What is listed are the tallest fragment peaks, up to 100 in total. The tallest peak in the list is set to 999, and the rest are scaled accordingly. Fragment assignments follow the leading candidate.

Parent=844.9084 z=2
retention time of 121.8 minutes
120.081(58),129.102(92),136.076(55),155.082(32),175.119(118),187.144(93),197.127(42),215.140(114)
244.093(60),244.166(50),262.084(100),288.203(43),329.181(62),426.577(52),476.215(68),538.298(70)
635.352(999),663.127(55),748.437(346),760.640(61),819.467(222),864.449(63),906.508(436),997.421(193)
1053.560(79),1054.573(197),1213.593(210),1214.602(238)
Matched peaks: 175.119: y1 | 288.203: y2 | 538.298: y4 | 635.352: y5 | 748.437: y6 | 819.467: y7 | 906.508: y8 | 1053.560: y9 | 1213.593: y10 | 215.140: b2 | 329.181: b3 | 476.215: b4 | 197.127: b2-18 | 187.144: a2 | 262.084: internal NM[Oxidation] | 120.081: immonium F | 136.076: immonium Y | 1214.602: y10 13C
Candidate peptides:
* TLNM[Oxidation]C[Carbamidomethyl]FSALPSYIR (0.99)
Formula: C74H117N19O22S2
Error: -2.3 ppm
Explained intensity: 80%
Species: Homo sapiens
Precursor neutral mass: 1687.802 Da

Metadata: The sample was sourced from Homo sapiens. Recorded for this sample: strain: OVCAR433; material: exosomes from cell culture; health: epithelial ovarian cancer; method: Q Exactive LC-MS/MS. The peptides come from proteins digested with trypsin. Precursors were fragmented using HCD.